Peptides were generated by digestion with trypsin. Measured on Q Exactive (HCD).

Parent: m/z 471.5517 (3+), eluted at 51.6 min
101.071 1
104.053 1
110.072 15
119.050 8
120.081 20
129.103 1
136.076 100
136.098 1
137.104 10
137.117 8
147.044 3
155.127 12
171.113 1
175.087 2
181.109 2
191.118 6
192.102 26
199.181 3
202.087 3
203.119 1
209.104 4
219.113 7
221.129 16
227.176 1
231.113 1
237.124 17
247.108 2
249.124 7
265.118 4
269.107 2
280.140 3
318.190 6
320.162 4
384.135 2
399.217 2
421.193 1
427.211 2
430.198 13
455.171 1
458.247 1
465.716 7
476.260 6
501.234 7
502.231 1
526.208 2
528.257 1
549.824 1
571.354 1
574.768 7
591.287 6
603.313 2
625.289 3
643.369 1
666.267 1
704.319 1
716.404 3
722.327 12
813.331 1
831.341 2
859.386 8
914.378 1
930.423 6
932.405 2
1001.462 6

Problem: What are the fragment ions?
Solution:
mz,ion
155.127,y1 +K[Label:13C(6)15N(2)]
318.190,y2 +Y
476.260,y4 +GT
591.287,y5 +D
722.327,y6 +M
859.386,y7 +H
430.198,y7^2+
930.423,y8 +A
465.716,y8^2+
1001.462,y9 +A
501.234,y9^2+
574.768,y10^2+ +F
625.289,y11^2+ +T
265.118,b2 +YT
137.117,y1-18
458.247,y4-18
704.319,y6-18
421.193,y7-18^2+
247.108,b2-18
237.124,a2
181.109,int(AH-28)
191.118,int(FA-28)
209.104,int(AH)
219.113,int(FA)
221.129,int(TF-28)
231.113,int(TF-18)
249.124,int(TF)
269.107,int(HM)
280.140,int(AAH)
320.162,int(TFA)
384.135,int(HMD)
427.211,int(FAAH)
455.171,int(AHMD)
104.053,imm. M
110.072,imm. H
120.081,imm. F
136.076,imm. Y

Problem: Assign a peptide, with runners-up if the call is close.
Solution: {"YTFAAHMDGTYK[Label:13C(6)15N(2)]": "99%"}